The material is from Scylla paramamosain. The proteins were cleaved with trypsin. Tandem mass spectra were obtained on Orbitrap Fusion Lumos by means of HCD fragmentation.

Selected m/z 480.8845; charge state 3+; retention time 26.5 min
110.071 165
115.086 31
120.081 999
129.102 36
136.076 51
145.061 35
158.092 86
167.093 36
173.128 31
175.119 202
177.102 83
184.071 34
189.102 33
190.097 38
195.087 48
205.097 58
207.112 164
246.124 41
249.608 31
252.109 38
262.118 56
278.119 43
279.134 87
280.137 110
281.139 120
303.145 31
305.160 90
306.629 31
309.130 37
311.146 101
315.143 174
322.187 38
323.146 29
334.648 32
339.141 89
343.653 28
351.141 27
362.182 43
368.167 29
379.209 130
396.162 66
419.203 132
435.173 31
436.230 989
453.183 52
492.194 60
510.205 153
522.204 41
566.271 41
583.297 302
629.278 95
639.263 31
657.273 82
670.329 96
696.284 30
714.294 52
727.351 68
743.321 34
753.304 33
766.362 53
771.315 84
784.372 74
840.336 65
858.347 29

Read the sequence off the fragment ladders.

Taking the precursor at m/z 480.8845 with its charge of 3+, we get a neutral mass of 1439.632 Da.

Start at 19.018 (water plus a proton) and follow the y series from the C-terminus:
y1 175.119: +156.101 = R
y2 322.187: +147.068 = F
y3 379.209: +57.022 = G
y4 436.230: +57.021 = G
y5 583.297: +147.067 = F
y6 670.329: +87.032 = S
y7 727.351: +57.022 = G
y8 784.372: +57.021 = G
Step from the last y ion to MH+: 656.27 = an open gap

b ladder (N-terminus first), start = proton (1.007):
b2 145.061: +144.054 = a gap that could be G + S
b4 339.141: +194.080 = a gap that could be G + H
b5 396.162: +57.021 = G
b6 453.183: +57.021 = G
b7 510.205: +57.022 = G
b8 657.273: +147.068 = F
b9 714.294: +57.021 = G
b10 771.315: +57.021 = G
b11 858.347: +87.032 = S

That gives [gap 144.054][gap 194.080]GGGFGGSFGGFR; these steps do not settle the rest.

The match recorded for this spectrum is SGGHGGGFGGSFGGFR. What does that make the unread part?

Gap 144.054 -> SG (144.053)
Gap 194.080 -> GH (194.080)
Total: 1439.633 Da calculated, 1439.632 Da from the precursor.

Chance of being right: 99%
Assigned peaks: immonium F 120.08, y4 436.23, y5 583.30, y1 175.12, immonium H 110.07, b7 510.21, y4-17 419.20, y3 379.21, a4 311.15, y6 670.33, a8 629.28, y2-17 305.16, b4 339.14, y1-17 158.09, b10 771.32, int(GF-28) 177.10, b8 657.27, y8 784.37, y7 727.35, b5 396.16, b11-18 840.34, b7-18 492.19, int(GF) 205.10, int(GGF) 262.12, y8-18 766.36, b6 453.18, b9 714.29, int(GH) 195.09, y3-17 362.18, y5-17 566.27, y2 322.19, int(GGH) 252.11, int(GGHG) 309.13, int(GH-28) 167.09, b2 145.06, b3-18 184.07, a10 743.32, b10-18 753.30, b6-18 435.17, b8-18 639.26, b9-18 696.28, a5 368.17, b11 858.35